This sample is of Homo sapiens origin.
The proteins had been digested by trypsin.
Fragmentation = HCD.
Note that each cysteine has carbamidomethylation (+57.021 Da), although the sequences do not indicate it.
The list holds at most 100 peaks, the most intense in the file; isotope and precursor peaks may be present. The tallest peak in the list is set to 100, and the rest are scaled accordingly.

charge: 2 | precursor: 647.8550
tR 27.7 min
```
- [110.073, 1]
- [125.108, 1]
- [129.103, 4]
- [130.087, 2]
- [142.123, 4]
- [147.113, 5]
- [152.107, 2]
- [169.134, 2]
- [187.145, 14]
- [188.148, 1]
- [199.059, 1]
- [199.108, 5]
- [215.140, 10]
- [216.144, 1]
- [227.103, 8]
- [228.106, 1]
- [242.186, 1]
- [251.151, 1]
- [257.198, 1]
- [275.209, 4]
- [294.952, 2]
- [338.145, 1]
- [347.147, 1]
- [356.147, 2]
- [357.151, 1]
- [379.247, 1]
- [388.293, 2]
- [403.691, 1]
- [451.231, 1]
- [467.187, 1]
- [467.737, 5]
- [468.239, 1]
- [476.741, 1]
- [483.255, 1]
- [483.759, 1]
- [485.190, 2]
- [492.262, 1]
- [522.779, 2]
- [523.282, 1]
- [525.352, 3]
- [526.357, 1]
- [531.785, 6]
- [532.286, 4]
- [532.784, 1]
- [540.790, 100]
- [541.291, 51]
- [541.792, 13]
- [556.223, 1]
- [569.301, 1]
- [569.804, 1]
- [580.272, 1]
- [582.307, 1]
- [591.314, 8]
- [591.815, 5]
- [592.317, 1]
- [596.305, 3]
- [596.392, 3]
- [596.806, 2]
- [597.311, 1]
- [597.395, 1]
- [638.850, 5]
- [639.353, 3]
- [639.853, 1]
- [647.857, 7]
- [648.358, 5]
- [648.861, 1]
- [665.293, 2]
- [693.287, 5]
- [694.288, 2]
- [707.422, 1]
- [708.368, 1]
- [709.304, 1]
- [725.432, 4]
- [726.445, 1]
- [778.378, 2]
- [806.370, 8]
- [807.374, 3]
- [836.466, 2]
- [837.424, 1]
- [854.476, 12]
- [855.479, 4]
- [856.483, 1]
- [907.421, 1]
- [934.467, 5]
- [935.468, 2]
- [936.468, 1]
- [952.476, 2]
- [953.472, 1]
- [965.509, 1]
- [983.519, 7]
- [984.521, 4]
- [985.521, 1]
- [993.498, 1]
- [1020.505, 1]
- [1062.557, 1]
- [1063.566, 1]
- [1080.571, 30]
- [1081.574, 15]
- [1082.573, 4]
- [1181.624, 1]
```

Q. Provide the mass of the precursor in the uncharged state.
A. The neutral mass is 1293.695 Da, from (m/z − 1.00728) × 2.

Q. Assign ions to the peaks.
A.
147.113  y1
275.209  y2
388.293  y3
525.352  y4
596.392  y5
725.432  y6
854.476  y7
983.519  y8
492.262  y8^2+
1080.571  y9
540.790  y9^2+
1181.624  y10
591.314  y10^2+
215.140  b2
907.421  b8
1020.505  b9
129.103  y1-H2O
130.087  y1-NH3
257.198  y2-H2O
707.422  y6-H2O
836.466  y7-H2O
965.509  y8-H2O
483.255  y8-H2O^2+
1062.557  y9-H2O
531.785  y9-H2O^2+
582.307  y10-H2O^2+
187.145  a2
638.850  prec-H2O^2+
647.857  prec^2+
199.108  TP internal
227.103  PE internal
242.186  LK internal
251.151  HL internal
338.145  EAH internal
356.147  PEE internal
379.247  HLK internal
451.231  EAHL internal
467.187  EEAH internal
485.190  PEEE internal
556.223  PEEEA internal
693.287  PEEEAH internal
110.073  H immonium
188.148  a2 isotope
216.144  b2 isotope
228.106  PE internal isotope
357.151  PEE internal isotope
483.759  y8-H2O^2+ isotope
526.357  y4 isotope
532.286  y9-H2O^2+ isotope
532.784  y9-H2O^2+ 2nd isotope
541.291  y9^2+ isotope
541.792  y9^2+ 2nd isotope
591.815  y10^2+ isotope
592.317  y10^2+ 2nd isotope
597.395  y5 isotope
639.353  prec-H2O^2+ isotope
639.853  prec-H2O^2+ 2nd isotope
648.358  prec^2+ isotope
648.861  prec^2+ 2nd isotope
694.288  PEEEAH internal isotope
855.479  y7 isotope
856.483  y7 2nd isotope
984.521  y8 isotope
985.521  y8 2nd isotope
1063.566  y9-H2O isotope
1081.574  y9 isotope
1082.573  y9 2nd isotope

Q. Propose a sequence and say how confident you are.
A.
  LTPEEEAHLKK 0.99

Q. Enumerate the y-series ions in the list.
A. y1, y2, y3, y4, y5, y6, y7, y8, y9 and y10.